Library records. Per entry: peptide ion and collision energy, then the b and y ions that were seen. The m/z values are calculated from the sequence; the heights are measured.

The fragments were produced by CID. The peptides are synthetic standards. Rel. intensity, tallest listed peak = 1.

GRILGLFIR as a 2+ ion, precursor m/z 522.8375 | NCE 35
605.377 / 1.000 = y5;
757.472 / 0.930 = b7;
831.545 / 0.880 = y7;
718.461 / 0.750 = y6;
870.556 / 0.660 = b8;
175.119 / 0.460 = y1;
610.404 / 0.400 = b6;
435.271 / 0.250 = y3;
214.130 / 0.240 = b2;
494.327 / 0.170 = y8++;
548.355 / 0.140 = y4;
440.298 / 0.110 = b4;
288.203 / 0.080 = y2;
497.319 / 0.080 = b5;
327.214 / 0.050 = b3;
379.240 / 0.050 = b7++;
416.276 / 0.050 = y7++;
303.192 / 0.020 = y5++;
305.705 / 0.020 = b6++;
249.163 / 0.010 = b5++;
359.734 / 0.010 = y6++

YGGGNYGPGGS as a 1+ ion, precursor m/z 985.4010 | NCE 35
651.273 / 1.000 = y7;
765.316 / 0.683 = y9;
537.230 / 0.633 = y6;
612.241 / 0.550 = b6;
669.263 / 0.450 = b7;
374.167 / 0.317 = y5;
708.295 / 0.267 = y8;
823.337 / 0.267 = b9;
766.315 / 0.217 = b8;
822.338 / 0.183 = y10;
880.358 / 0.167 = b10;
317.146 / 0.150 = y4;
449.178 / 0.133 = b5

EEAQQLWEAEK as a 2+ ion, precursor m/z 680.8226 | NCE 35
662.314 / 1.000 = y5;
476.235 / 0.550 = y4;
903.457 / 0.550 = y7;
775.398 / 0.540 = y6;
551.780 / 0.180 = y9++;
1102.553 / 0.170 = y9;
347.193 / 0.160 = y3;
885.410 / 0.120 = b7;
458.188 / 0.110 = b4;
1031.516 / 0.100 = y8;
516.261 / 0.080 = y8++;
699.331 / 0.080 = b6;
1014.453 / 0.080 = b8;
1214.532 / 0.070 = b10;
276.155 / 0.050 = y2;
586.247 / 0.040 = b5;
1085.490 / 0.040 = b9;
259.092 / 0.030 = b2;
330.130 / 0.030 = b3;
616.301 / 0.010 = y10++

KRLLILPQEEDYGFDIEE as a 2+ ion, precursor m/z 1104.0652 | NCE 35
909.475 / 1.000 = b15++;
1030.539 / 0.930 = b17++;
737.540 / 0.770 = b6;
966.017 / 0.760 = b16++;
1335.763 / 0.590 = b11;
1470.591 / 0.500 = y12;
624.456 / 0.260 = b5;
872.367 / 0.240 = y7;
709.304 / 0.230 = y6;
851.962 / 0.180 = b14++;
1583.675 / 0.150 = y13;
1220.736 / 0.140 = b10;
1498.826 / 0.130 = b12;
1040.018 / 0.090 = y17++;
1091.693 / 0.090 = b9;
962.651 / 0.070 = b8;
511.371 / 0.050 = b4;
1555.848 / 0.050 = b13;
778.428 / 0.040 = b13++;
834.592 / 0.040 = b7;
1702.916 / 0.040 = b14;
749.917 / 0.030 = b12++;
1817.943 / 0.030 = b15;
668.385 / 0.020 = b11++;
987.394 / 0.020 = y8;
398.287 / 0.010 = b3;
505.214 / 0.010 = y4;
610.872 / 0.010 = b10++;
652.282 / 0.010 = y5;
1245.479 / 0.010 = y10

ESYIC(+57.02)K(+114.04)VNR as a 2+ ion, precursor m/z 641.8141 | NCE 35
790.399 / 1.000 = y5;
533.777 / 0.540 = y7++;
630.368 / 0.330 = y4;
388.230 / 0.300 = y3;
289.162 / 0.290 = y2;
903.483 / 0.280 = y6;
577.293 / 0.200 = y8++;
1153.578 / 0.200 = y8;
452.245 / 0.190 = y6++;
994.466 / 0.110 = b7;
380.145 / 0.080 = b3;
395.703 / 0.080 = y5++;
1108.509 / 0.080 = b8;
448.203 / 0.070 = b6++;
895.398 / 0.060 = b6;
493.229 / 0.050 = b4;
1066.546 / 0.050 = y7;
315.688 / 0.030 = y4++;
497.737 / 0.020 = b7++;
653.260 / 0.020 = b5;
217.082 / 0.010 = b2

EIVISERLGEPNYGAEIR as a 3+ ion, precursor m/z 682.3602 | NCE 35
460.235 / 1.000 = y8++;
901.973 / 0.760 = y16++;
852.439 / 0.690 = y15++;
795.897 / 0.570 = y14++;
919.463 / 0.380 = y8;
545.304 / 0.330 = y5;
1126.610 / 0.220 = b10;
563.809 / 0.180 = b10++;
752.381 / 0.160 = y13++;
524.757 / 0.150 = y9++;
708.367 / 0.130 = y6;
750.888 / 0.110 = b13++;
609.809 / 0.090 = y11++;
669.357 / 0.090 = b12++;
997.568 / 0.090 = b9;
288.203 / 0.070 = y2;
342.202 / 0.060 = b3;
553.267 / 0.060 = y10++;
822.410 / 0.060 = y7;
243.134 / 0.050 = b2;
488.283 / 0.050 = y4;
1048.506 / 0.050 = y9;
417.246 / 0.040 = y3;
455.286 / 0.040 = b4;
499.287 / 0.040 = b9++;
779.399 / 0.030 = b14++;
827.462 / 0.030 = b7;
879.439 / 0.030 = b16++;
940.546 / 0.030 = b8;
354.687 / 0.020 = y6++;
470.777 / 0.020 = b8++;
542.318 / 0.020 = b5;
612.335 / 0.020 = b11++;
687.860 / 0.020 = y12++;
935.981 / 0.020 = b17++;
958.515 / 0.020 = y17++;
1105.527 / 0.020 = y10;
411.709 / 0.010 = y7++;
814.918 / 0.010 = b15++

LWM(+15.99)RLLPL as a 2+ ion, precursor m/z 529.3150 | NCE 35
829.475 / 1.000 = b6;
229.155 / 0.590 = y2;
463.768 / 0.140 = b7++;
716.391 / 0.050 = b5;
758.459 / 0.050 = y6;
342.239 / 0.040 = y3;
415.241 / 0.040 = b6++;
472.773 / 0.030 = y7++;
300.171 / 0.020 = b2;
926.528 / 0.020 = b7;
455.323 / 0.010 = y4